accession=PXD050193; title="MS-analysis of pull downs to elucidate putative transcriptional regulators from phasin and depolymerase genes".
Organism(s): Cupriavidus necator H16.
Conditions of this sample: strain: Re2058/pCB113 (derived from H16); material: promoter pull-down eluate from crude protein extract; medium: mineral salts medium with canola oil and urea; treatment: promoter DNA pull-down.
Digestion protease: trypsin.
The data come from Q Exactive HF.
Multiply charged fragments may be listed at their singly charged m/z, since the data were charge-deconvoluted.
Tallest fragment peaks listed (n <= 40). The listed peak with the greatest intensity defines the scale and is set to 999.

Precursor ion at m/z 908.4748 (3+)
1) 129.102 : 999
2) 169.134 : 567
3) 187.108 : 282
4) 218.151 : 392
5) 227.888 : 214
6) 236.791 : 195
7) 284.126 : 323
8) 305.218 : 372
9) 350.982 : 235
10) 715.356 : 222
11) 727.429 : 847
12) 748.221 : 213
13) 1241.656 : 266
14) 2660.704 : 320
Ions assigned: y2 = 218.151, y7 = 727.429, y12 = 1241.656, y1-H2O = 129.102, a2 = 187.108, int. PAD = 284.126
Proposed peptide: DVAM[+15.9949]HVAAM[+15.9949]KPVSLSAEQVPADLIAK
Certainty: 60%
Other possibilities: something unlisted - 40%
Observed mass: 2722.403 Da